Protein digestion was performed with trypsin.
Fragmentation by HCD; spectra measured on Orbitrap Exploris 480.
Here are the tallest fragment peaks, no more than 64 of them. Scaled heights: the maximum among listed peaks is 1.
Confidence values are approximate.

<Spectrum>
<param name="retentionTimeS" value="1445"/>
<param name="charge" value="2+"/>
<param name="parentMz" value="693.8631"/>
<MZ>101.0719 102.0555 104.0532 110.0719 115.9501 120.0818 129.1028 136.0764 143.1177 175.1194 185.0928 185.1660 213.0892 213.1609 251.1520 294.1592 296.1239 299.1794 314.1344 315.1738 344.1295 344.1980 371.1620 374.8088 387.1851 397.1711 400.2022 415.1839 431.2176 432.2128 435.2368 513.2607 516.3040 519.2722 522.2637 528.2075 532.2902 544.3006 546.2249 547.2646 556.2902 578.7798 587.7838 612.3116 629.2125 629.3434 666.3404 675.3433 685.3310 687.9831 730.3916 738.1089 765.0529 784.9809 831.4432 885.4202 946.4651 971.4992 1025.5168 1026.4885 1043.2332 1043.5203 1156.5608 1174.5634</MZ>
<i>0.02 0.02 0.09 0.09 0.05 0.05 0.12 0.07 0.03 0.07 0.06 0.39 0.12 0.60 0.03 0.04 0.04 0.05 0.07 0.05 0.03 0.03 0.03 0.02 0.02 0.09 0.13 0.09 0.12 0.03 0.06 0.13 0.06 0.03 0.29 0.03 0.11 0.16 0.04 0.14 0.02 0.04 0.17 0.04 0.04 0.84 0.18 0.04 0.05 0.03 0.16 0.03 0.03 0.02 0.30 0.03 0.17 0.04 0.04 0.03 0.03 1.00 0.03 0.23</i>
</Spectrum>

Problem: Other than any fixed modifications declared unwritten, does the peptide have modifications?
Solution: No modification to report.

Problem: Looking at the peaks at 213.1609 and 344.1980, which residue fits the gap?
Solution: The peaks are 131.0371 apart, matching methionine (M) with residue mass 131.0405.

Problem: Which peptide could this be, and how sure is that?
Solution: VIMPDTTPPPYR (confident)

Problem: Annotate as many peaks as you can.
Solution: imm M (104.05); imm Y (136.08); y1 (175.12); internal-PD-CO (185.09); a2 (185.17); internal-PD (213.09); b2 (213.16); internal-PDT-H2O (296.12); internal-PDT (314.13); internal-MPD (344.13); b3 (344.20); internal-PDTT (415.18); y3 (435.24); y9-H2O(2+) (513.26); y9(2+) (522.26); y4 (532.29); y10-H2O(2+) (578.78); y10(2+) (587.78); y5-NH3 (612.31); y5 (629.34); y6 (730.39); y7 (831.44); y8 (946.47); y9-H2O (1025.52); y9-NH3 (1026.49); y9 (1043.52); y10-H2O (1156.56); y10 (1174.56)

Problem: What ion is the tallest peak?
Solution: m/z 1043.5203 is identified as y9, representing the last 9 residues (PDTTPPPYR), charge 1+.